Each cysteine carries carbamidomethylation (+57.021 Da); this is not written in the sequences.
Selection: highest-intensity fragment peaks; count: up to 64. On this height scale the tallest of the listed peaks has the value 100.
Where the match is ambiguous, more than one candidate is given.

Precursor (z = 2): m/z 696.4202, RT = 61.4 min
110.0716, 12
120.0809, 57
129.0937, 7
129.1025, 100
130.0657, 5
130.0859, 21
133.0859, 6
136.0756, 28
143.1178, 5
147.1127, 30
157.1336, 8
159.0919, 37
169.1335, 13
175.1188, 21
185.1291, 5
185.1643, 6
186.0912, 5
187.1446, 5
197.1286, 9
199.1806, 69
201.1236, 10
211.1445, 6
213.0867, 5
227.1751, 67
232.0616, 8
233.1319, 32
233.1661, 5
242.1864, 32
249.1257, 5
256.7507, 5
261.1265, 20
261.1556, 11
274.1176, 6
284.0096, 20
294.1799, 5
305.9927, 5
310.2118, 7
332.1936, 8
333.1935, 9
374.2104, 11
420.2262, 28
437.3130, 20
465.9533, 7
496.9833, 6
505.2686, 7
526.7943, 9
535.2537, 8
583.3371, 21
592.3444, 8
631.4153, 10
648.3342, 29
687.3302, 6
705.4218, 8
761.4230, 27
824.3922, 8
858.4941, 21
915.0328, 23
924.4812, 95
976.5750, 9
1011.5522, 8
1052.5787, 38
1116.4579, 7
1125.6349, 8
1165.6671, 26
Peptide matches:
1. LLLKYILDSWK (confidence 99%)
Formula: C69H110N14O16
Calculated monoisotopic mass: 1390.8224 Da
Error: +2.5 ppm
Explained intensity: 60%
Protein match: Interferon-inducible GTPase 5 (IRGC, Q6NXR0)
Protein's organism: Homo sapiens
Residues the ladder does not order: none
Labelled peaks: 129.1025 [y1-H2O], 924.4812 [y7], 199.1806 [a2], 227.1751 [b2], 1052.5787 [y8], 159.0919 [immonium W], 242.1864 [internal LK], 147.1127 [y1], 648.3342 [y5], 420.2262 [y3], 136.0756 [immonium Y], 761.4230 [y6], 1165.6671 [y9], 583.3371 [y9^2+], 130.0859 [y1-NH3], 631.4153 [b5], 526.7943 [y8^2+], 333.1935 [y2], 535.2537 [y4], 505.2686 [internal YILD], 274.1176 [internal SW]

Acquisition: Sample origin: Homo sapiens. For these spectra the fragmentation method was HCD.